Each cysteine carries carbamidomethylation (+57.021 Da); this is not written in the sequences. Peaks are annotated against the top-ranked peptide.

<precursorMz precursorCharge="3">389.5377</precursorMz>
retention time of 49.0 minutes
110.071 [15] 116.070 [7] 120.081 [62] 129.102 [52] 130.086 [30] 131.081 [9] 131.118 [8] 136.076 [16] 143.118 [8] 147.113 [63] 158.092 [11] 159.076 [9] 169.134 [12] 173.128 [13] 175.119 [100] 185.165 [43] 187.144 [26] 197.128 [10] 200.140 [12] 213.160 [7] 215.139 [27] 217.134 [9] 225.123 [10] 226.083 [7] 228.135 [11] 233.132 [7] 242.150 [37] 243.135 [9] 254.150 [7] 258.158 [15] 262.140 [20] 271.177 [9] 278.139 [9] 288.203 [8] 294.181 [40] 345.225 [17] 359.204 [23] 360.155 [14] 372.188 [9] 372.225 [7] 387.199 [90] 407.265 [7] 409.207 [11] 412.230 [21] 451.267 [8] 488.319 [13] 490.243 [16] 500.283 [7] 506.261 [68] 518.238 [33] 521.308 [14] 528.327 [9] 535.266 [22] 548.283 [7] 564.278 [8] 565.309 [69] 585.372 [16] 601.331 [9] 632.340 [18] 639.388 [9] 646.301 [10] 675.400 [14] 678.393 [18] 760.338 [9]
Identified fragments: 120.081 = imm F | 129.102 = y1-H2O | 130.086 = y1-NH3 | 147.113 = y1 | 258.158 = b2 | 294.181 = y2 | 359.204 = a3 | 387.199 = b3 | 407.265 = y3 | 490.243 = a4 | 518.238 = b4 | 521.308 = y4 | 632.340 = y5-NH3 | 646.301 = b5 | 760.338 = b6
Candidate: RTEMQNIFK 0.99
Mods: none | Calculated mass: 1165.5914 Da | Precursor mass error: -0.1 ppm | Matched intensity: 37% | Backbone bonds with an ion: 7 of 8 | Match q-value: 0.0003 | Protein match: Aspartate--tRNA(Asp/Asn) ligase (aspS, A0A857DHC8) | Stretches of unproven order: R1-T2

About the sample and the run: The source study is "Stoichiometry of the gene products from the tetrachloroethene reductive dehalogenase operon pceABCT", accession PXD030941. The sample comes from Dehalobacter restrictus. Digestion: trypsin. Acquisition details: instrument Orbitrap Exploris 480, fragmentation HCD.